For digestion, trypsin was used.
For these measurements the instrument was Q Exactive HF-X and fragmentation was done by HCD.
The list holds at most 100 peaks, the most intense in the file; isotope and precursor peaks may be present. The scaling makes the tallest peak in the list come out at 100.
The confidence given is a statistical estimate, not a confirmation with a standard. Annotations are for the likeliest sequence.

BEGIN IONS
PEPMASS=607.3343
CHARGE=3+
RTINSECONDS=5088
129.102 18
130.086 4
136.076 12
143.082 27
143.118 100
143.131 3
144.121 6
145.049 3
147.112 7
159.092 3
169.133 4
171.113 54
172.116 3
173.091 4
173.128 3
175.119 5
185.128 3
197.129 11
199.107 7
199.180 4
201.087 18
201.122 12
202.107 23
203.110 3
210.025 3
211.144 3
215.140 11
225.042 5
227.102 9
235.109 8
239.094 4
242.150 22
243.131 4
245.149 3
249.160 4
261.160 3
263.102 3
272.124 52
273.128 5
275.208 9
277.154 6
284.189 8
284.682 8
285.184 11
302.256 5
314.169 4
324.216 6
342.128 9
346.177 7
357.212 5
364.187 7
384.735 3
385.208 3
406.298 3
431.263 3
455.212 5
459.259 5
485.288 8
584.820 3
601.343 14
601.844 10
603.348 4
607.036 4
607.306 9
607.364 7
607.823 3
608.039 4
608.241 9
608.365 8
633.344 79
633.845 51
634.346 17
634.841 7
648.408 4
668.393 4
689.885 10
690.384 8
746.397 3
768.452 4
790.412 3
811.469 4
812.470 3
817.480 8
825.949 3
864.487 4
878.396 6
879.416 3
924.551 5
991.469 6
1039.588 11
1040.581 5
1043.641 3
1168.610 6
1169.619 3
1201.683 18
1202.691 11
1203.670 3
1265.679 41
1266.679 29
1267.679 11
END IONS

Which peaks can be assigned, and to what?
147.112 = y1 | 275.208 = y2 | 648.408 = y5 | 811.469 = y6 | 924.551 = y7 | 1039.588 = y8 | 1168.610 = y9 | 584.820 = y9^2 | 1265.679 = y10 | 633.344 = y10^2 | 689.885 = y11^2 | 171.113 = b2 | 242.150 = b3 | 129.102 = y1-18 | 130.086 = y1-17 | 1201.683 = y10-64 | 601.343 = y10-64^2 | 143.118 = a2 | 143.082 = int. AA | 173.091 = int. AE-28 | 185.128 = int. LA | 199.107 = int. PE-28 | 201.087 = int. AE | 211.144 = int. IP | 215.140 = int. EI-28 | 227.102 = int. PE | 243.131 = int. EI | 249.160 = int. LY-28 | 272.124 = int. AAE | 277.154 = int. LY | 314.169 = int. AEI | 342.128 = int. PED | 385.208 = int. LAAE | 455.212 = int. IPED | 136.076 = imm(Y) | 144.121 = a2 isotope | 172.116 = b2 isotope | 273.128 = int. AAE isotope | 601.844 = y10-64^2 isotope | 633.845 = y10^2 isotope | 634.346 = y10^2 2nd isotope | 690.384 = y11^2 isotope | 812.470 = y6 isotope | 1169.619 = y9 isotope | 1202.691 = y10-64 isotope | 1266.679 = y10 isotope | 1267.679 = y10 2nd isotope

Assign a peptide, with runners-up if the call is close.
GLAAEIPEDLYM[Oxidation]LIKK
Probability: 99%

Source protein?
Small ribosomal subunit protein uS15 N-terminal domain-containing protein (Esi_0133_0088, D7FJH0), residues 109 to 124 (other genes whose proteins hold it: 1).

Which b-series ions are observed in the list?
b2 and b3.

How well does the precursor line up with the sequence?
Calc. m/z 607.3340, error +0.5 ppm.